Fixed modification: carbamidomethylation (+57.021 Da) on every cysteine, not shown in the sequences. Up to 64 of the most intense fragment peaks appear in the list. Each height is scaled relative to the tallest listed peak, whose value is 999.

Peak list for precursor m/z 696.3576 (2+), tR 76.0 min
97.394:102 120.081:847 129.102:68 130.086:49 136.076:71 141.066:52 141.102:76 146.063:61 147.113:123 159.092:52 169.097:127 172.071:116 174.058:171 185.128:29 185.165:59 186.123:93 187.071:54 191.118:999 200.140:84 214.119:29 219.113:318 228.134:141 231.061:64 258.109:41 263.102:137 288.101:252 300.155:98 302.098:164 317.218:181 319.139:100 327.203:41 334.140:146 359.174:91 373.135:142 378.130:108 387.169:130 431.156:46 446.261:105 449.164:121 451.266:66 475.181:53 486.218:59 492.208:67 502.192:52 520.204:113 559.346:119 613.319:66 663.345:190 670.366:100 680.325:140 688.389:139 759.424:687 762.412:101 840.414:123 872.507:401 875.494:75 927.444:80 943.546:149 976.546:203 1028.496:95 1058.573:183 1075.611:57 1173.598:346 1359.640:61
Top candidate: unidentified

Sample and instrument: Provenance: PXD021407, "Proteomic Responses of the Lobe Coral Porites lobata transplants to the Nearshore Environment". The biological material was derived from Porites lobata. Sample details: material: coral fragment; extract: host S9 post-mitochondrial protein fraction, tryptic digest. The enzyme used for digestion was trypsin. How were the spectra acquired? On Q Exactive, using HCD.